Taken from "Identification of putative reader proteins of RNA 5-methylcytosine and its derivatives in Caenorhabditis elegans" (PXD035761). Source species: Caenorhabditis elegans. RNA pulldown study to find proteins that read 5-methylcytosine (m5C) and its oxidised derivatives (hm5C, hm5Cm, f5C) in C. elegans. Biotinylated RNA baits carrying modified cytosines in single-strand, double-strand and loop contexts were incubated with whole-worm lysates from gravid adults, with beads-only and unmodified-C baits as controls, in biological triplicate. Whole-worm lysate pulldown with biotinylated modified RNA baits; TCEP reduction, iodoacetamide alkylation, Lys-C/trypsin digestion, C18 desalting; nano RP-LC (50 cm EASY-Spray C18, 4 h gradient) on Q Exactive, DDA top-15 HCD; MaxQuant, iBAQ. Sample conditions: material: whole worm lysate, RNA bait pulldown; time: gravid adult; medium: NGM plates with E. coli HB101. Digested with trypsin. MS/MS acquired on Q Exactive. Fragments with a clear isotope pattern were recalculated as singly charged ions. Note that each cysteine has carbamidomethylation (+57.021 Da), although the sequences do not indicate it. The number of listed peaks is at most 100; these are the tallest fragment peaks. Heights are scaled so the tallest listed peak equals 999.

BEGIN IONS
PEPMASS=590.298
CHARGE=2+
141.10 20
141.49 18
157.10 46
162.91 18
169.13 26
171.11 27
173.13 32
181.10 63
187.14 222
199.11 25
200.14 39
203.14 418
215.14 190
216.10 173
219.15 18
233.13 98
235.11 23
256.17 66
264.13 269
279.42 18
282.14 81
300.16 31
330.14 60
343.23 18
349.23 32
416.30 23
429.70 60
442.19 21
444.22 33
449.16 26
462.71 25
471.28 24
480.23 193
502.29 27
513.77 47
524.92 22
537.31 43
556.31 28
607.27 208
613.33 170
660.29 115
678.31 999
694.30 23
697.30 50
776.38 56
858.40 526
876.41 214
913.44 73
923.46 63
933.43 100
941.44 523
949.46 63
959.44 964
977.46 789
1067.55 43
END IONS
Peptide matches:
1. KTDFDAPTTLA: good
Mods: none
Chemical formula: C52H82N12O19
Calculated mass: 1178.5819 Da
Cleavages seen: 4 of 10
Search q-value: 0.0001
Matched peaks: y2 (203.14), y5 (502.29), b5 (607.27), b6 (678.31), b8 (876.41), b9 (977.46), b8-H2O (858.40), b8-H2O^2 (429.70), b9-H2O (959.44), b9-H2O^2 (480.23), a9 (949.46), internal PT-CO (171.11), internal PT-H2O (181.10), internal TL-CO (187.14), internal PT (199.11), internal TL (215.14), internal PTT-H2O (282.14), internal PTT (300.16), internal DFDA (449.16)